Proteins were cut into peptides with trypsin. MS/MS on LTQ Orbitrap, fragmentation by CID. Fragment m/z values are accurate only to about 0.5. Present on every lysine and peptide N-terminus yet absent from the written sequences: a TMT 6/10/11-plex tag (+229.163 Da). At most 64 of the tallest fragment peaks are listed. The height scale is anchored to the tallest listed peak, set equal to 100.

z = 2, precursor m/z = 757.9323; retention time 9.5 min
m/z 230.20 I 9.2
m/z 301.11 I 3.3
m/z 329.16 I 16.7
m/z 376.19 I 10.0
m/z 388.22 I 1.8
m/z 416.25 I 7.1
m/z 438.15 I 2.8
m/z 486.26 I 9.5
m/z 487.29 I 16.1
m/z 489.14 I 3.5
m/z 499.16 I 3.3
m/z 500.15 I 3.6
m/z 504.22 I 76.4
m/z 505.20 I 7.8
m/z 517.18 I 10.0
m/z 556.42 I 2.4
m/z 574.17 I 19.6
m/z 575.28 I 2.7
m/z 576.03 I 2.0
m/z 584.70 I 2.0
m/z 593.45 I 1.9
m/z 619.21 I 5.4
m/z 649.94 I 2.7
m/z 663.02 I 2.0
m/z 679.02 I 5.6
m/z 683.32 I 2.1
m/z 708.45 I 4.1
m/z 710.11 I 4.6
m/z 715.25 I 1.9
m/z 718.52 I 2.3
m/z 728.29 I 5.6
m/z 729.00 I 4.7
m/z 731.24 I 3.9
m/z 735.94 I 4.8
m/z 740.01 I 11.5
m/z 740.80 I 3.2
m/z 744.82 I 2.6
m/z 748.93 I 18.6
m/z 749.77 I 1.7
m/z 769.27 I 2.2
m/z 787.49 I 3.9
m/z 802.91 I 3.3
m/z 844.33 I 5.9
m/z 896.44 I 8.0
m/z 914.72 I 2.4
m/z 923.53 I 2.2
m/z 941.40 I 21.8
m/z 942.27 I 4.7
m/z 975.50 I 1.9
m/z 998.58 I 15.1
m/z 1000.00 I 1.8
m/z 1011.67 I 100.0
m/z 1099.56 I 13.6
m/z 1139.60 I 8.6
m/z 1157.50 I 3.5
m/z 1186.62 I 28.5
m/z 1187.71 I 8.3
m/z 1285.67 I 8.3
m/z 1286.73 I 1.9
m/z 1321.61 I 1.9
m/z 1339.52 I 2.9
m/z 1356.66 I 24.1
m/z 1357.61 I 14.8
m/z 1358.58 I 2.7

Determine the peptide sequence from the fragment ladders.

With m/z 757.9323 and charge 2+, the precursor has a neutral mass of 1513.850 Da.

We read the y series from the C-terminus, starting from water plus a proton (19.018):
y1 376.19: +357.17 = K(+229.16)
y2 504.22: +128.03 = Q
y3 619.21: +114.99 = D
y5 787.49: +168.28 = a gap (could be A + P, in either order)
y6 844.33: +56.84 = G
y7 941.40: +97.07 = P
y8 998.58: +57.18 = G
y9 1099.56: +100.98 = T
y10 1186.62: +87.06 = S
Delta (MH+ - last y): 328.24 = V with the terminal +229.16

From the N-terminus, the b series, with one proton (1.007) as its origin:
b1 329.16: +328.15 = V with the terminal +229.16
b2 416.25: +87.09 = S
b3 517.18: +100.93 = T
b4 574.17: +56.99 = G
b6 728.29: +154.12 = a gap (could be G + P, in either order)
b8 896.44: +168.15 = a gap (could be A + P, in either order)
b9 1011.67: +115.23 = D
b10 1139.60: +127.93 = Q
Remaining mass between the last b ion and MH+ - H2O: 357.25 = K(+229.16)

These steps get as far as VSTGPG<168.15>DQK, leaving the gaps open.

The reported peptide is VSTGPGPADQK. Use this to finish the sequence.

Gap 168.15 -> PA (168.090)
The peptide's calculated mass is 1513.851 Da.

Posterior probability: 0.99
Peak annotations:
* 1011.67 = b9
* 504.22 = y2
* 1186.62 = y10
* 941.40 = y7
* 574.17 = b4
* 748.93 = precursor-H2O++
* 329.16 = b1
* 487.29 = y2-NH3
* 998.58 = y8
* 1099.56 = y9
* 376.19 = y1
* 517.18 = b3
* 486.26 = y2-H2O
* 1139.60 = b10
* 1187.71 = y10 13C
* 896.44 = b8
* 505.20 = y2 13C
* 416.25 = b2
* 844.33 = y6
* 728.29 = b6
* 619.21 = y3
* 942.27 = y7 13C
* 787.49 = y5
* 489.14 = a3
* 499.16 = b3-H2O
* 301.11 = a1
* 575.28 = b4 13C
* 556.42 = b4-H2O
* 769.27 = y5-H2O
* 923.53 = y7-H2O
* 388.22 = a2